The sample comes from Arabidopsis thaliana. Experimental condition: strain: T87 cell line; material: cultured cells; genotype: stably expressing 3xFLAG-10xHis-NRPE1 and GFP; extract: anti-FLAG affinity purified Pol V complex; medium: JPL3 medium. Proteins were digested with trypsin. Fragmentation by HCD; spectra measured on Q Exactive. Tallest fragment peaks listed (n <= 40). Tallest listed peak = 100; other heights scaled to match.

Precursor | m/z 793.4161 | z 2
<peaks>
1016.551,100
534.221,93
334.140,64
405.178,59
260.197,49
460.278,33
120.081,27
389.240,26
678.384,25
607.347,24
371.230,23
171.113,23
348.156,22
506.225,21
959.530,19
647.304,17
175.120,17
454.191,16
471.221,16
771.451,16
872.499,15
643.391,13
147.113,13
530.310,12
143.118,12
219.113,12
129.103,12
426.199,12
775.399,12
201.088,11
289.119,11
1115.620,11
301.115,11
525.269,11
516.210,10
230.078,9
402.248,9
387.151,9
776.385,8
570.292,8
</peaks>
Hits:
1) VAADNVGSTQLQNIR | fairly high
Modified residues: none
Monoisotopic mass: 1584.8220 Da
Error: -2.7 ppm
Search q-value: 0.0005
Annotated peaks: y1 175.120; y3 402.248; y4 530.310; y5 643.391; y6 771.451; y7 872.499; y8 959.530; y9 1016.551; y10 1115.620; b2 171.113; b5 471.221; b6 570.292; b5-17 454.191; a2 143.118; internal ADN 301.115